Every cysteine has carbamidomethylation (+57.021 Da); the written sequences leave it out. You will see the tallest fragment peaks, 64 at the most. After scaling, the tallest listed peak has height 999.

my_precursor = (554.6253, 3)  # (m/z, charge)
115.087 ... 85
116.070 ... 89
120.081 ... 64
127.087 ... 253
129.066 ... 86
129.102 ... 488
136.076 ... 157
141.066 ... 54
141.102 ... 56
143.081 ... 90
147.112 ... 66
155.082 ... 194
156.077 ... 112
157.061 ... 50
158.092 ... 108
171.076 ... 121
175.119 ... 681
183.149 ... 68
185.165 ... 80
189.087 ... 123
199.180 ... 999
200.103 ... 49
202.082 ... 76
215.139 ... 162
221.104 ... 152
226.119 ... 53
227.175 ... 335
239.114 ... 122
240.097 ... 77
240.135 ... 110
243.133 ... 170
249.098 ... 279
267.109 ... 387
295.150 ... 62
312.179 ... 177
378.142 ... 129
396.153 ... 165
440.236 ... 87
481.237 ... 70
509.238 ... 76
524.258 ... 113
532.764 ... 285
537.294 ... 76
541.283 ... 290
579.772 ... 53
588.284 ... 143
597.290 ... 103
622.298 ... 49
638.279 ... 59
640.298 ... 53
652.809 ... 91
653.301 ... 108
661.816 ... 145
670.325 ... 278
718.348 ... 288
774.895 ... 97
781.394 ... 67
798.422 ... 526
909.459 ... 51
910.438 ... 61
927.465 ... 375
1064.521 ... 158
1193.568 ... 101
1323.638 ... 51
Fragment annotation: 175.119 y1 +R, 312.179 y2 +H, 440.236 y3 +Q, 541.283 y4 +T, 670.325 y5 +E, 798.422 y6 +K, 927.465 y7 +E, 1064.521 y8 +H, 532.764 y8++, 1193.568 y9 +E, 597.290 y9++, 661.816 y10++ +E, 718.348 y11++ +L, 774.895 y12++ +L, 227.175 b2 +IL, 158.092 y1-NH3, 295.150 y2-NH3, 524.258 y4-NH3, 653.301 y5-NH3, 781.394 y6-NH3, 909.459 y7-H2O, 910.438 y7-NH3, 588.284 y9-H2O++, 652.809 y10-H2O++, 199.180 a2, 215.139 int(LE-CO), 239.114 int(EH-CO), 243.133 int(LE), 249.098 int(EH-H2O), 267.109 int(EH), 378.142 int(EEH-H2O), 396.153 int(EEH), 509.238 int(LEEH)
Hits:
  ILLEEHEKETQHR (0.99)
PTMs: none; Molecular formula: C71H116N22O24; Calculated monoisotopic mass: 1660.8533 Da; Precursor error: +0.5 ppm; Matched intensity: 70%; Cleavages seen: 12 of 12; Observed mass: 1660.854 Da

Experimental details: Proteins were digested with trypsin. Fragmentation: HCD.